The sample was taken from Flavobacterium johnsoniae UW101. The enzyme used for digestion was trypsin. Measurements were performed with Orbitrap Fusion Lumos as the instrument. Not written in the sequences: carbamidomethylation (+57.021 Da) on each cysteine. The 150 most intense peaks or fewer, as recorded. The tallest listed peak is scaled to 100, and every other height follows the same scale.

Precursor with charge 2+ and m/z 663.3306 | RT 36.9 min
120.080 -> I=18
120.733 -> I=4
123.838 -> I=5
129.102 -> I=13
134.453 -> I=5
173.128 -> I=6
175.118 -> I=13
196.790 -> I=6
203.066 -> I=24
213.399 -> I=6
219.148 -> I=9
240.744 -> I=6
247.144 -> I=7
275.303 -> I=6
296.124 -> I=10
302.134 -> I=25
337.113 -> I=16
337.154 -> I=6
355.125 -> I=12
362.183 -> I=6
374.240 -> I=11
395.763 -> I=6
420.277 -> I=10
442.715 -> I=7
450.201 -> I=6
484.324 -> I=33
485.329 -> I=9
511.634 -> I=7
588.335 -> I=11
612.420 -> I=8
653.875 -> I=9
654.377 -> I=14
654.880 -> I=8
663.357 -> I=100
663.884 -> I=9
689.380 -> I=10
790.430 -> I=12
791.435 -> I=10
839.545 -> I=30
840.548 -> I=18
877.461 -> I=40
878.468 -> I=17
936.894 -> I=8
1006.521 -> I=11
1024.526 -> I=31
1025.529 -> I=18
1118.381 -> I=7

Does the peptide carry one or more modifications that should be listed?
No modifications to list.

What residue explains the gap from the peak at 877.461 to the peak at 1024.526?
The difference is 147.065, which corresponds to phenylalanine (F), residue mass 147.068.

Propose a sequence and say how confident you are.
SDVFSTTDVNLK
Confidence in the match: high
Other candidates: none

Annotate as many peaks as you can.
imm F 120.080, y1-H2O 129.102, b2 203.066, VF-CO internal 219.148, VF internal 247.144, b3 302.134, y3 374.240, y5 588.335, y6 689.380, y7 790.430, y7 isotope 791.435, y8 877.461, y8 isotope 878.468, y9-H2O 1006.521, y9 1024.526, y9 isotope 1025.529

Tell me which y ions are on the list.
y3, y5, y6, y7, y8 and y9.

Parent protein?
Acriflavin resistance protein (Fjoh_2940, A5FFQ9), residues 691 to 702.

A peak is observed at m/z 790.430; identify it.
The peak at m/z 790.430 belongs to y7, i.e. the last 7 residues (TTDVNLK), charge 1+.